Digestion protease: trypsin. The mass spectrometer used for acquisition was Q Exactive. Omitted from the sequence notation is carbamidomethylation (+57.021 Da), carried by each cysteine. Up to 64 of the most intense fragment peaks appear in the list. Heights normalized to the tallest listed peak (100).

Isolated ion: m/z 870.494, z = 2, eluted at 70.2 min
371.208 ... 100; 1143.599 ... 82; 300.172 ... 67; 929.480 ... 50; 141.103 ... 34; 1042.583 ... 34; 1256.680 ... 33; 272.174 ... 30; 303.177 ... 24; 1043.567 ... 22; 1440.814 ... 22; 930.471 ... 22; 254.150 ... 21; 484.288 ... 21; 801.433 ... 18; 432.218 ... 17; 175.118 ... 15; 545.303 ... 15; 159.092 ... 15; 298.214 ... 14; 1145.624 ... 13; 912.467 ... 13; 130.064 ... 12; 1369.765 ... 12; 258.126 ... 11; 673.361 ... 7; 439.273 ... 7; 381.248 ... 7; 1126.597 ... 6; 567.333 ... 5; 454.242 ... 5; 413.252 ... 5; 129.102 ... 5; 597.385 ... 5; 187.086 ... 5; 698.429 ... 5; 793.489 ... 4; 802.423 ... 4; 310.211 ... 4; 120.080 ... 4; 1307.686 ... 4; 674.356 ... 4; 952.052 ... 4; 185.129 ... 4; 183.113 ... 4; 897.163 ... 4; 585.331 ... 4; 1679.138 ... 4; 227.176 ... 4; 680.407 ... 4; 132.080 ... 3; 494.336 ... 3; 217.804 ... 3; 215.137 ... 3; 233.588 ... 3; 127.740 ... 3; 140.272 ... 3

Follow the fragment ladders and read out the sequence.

Converting the precursor at m/z 870.494 (2+) to neutral mass gives 1738.973 Da.

y series from the C-terminal end, starting value H2O + H+ (19.018):
y1 175.118: +156.100 = R
y2 303.177: +128.059 = Q
y3 432.218: +129.041 = E
y4 545.303: +113.085 = L/I
y5 673.361: +128.058 = Q
y6 801.433: +128.072 = Q
y7 929.480: +128.047 = Q
y8 1042.583: +113.103 = L/I
Delta mass, final y ion to intact peptide (MH+): 697.40 = residues not identified by this step

Stepping through the b ions from the N-terminus, beginning from a proton (1.007):
b2 300.172: +299.165 = a gap consistent with L/I + W
b3 371.208: +71.036 = A
b4 484.288: +113.080 = L/I
b5 597.385: +113.097 = L/I
b6 698.429: +101.044 = T

Sequence with mass gaps: [299.165]ALLTLQQQLEQR. Leu and Ile weigh the same, so both are written L.

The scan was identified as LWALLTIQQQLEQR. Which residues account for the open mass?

299.165 = LW (calculated 299.163)
Total: 1738.973 Da calculated, 1738.973 Da from the precursor.

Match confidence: 99%
Annotated peaks: 175.118 (y1), 303.177 (y2), 432.218 (y3), 545.303 (y4), 673.361 (y5), 801.433 (y6), 929.480 (y7), 1042.583 (y8), 1143.599 (y9), 1256.680 (y10), 1369.765 (y11), 1440.814 (y12), 300.172 (b2), 371.208 (b3), 484.288 (b4), 597.385 (b5), 698.429 (b6), 912.467 (y7-17), 1126.597 (y9-17), 680.407 (b6-18), 793.489 (b7-18), 272.174 (a2), 185.129 (internal AL), 215.137 (internal LT), 227.176 (internal LL), 298.214 (internal ALL), 159.092 (imm W)